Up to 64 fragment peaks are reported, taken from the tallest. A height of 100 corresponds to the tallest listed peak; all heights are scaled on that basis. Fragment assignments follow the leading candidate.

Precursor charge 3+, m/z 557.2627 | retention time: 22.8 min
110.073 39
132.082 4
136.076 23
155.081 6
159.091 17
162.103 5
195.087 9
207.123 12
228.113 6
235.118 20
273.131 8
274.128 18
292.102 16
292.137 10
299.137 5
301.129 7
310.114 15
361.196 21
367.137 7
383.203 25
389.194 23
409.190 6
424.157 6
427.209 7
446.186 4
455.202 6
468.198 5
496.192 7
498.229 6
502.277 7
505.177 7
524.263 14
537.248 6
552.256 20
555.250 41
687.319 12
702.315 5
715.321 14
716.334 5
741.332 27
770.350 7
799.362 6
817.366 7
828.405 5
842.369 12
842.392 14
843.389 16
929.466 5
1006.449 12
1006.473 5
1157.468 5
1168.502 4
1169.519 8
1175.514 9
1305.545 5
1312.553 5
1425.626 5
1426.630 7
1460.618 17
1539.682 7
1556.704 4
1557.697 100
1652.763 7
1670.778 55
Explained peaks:
383.203,y_4
498.229,y_5 +D
555.250,y_6 +G
741.332,y_7 +W
842.369,y_8 +T
1168.502,y_10 +YY
1305.545,y_11 +H
1556.704,y_14 +PGP
502.277,b_5
828.405,b_7 +YY
537.248,y_6-H2O
292.137,int. GPH
310.114,int. GDH
367.137,int. GDHG
389.194,int. PGPH
455.202,int. GPHY
496.192,int. WGDH
552.256,int. PGPHY
715.321,int. PGPHYY
110.073,immonium H
136.076,immonium Y
159.091,immonium W
716.334,int. PGPHYY 13C
Candidate peptides:
1. LPGPHYYTWGDHGGI (0.99)
Error: -1.3 ppm; Intensity explained: 40%; Bond coverage: 8 of 14; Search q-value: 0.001; From protein: Sortilin-related receptor (SORL1, Q92673); Protein positions: 534-548; Precursor neutral mass: 1668.766 Da; Residues the ladder does not order: P2-P4, H12-I15

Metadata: The sample analysed here came from Homo sapiens. Conditions of this sample: run type: fraction series; strain: IHW09100; material: HLA-homozygous B lymphoblastoid cells; medium: RPMI with 15% fetal bovine serum and sodium pyruvate; extract: HLA-DQ-bound peptides (SPVL3 antibody affinity eluate); fraction: RP-HPLC fraction 22. These are peptides measured without any protease digest. Mass spectrometer: TripleTOF 5600.